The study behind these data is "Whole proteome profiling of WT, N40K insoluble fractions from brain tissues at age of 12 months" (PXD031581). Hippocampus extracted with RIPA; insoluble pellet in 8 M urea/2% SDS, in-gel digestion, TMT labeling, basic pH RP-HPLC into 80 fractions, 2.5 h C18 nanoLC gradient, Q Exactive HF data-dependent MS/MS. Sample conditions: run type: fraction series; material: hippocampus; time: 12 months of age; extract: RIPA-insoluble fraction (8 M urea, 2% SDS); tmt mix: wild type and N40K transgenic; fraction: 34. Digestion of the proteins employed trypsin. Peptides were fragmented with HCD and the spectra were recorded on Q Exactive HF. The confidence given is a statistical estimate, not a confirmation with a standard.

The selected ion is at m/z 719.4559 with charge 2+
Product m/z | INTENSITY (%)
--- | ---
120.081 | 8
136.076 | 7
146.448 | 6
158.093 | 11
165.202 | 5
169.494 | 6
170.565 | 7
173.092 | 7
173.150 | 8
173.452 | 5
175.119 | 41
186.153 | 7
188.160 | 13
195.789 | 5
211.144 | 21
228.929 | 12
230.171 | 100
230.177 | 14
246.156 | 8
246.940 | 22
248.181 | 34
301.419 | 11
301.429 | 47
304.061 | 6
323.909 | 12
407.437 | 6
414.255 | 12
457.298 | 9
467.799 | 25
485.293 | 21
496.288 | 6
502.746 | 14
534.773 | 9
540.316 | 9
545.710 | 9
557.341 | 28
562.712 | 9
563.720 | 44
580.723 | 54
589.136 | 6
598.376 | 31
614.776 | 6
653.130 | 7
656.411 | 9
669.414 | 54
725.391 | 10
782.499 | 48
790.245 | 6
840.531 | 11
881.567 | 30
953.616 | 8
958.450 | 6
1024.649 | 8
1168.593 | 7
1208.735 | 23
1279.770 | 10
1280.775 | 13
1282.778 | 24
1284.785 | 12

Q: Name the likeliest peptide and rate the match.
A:
1) (+229.16)-PSALALVPLTAR (prob. 99%)

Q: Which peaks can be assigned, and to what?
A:
y(1)-NH3 158.093
y(1) 175.119
whole tag 230.171
y(2) 246.156
b(2) 414.255
a(3) 457.298
b(3) 485.293
y(5)-NH3 540.316
y(5) 557.341
b(4) 598.376
y(6) 656.411
b(5) 669.414
b(6) 782.499
y(8) 840.531
b(7) 881.567
y(9) 953.616
y(10) 1024.649

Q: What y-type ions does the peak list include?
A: y1, y2, y5, y6, y8, y9 and y10.

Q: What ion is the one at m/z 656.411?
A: m/z 656.411 is due to y(6), that is, the last 6 residues (VPLTAR), charge 1+.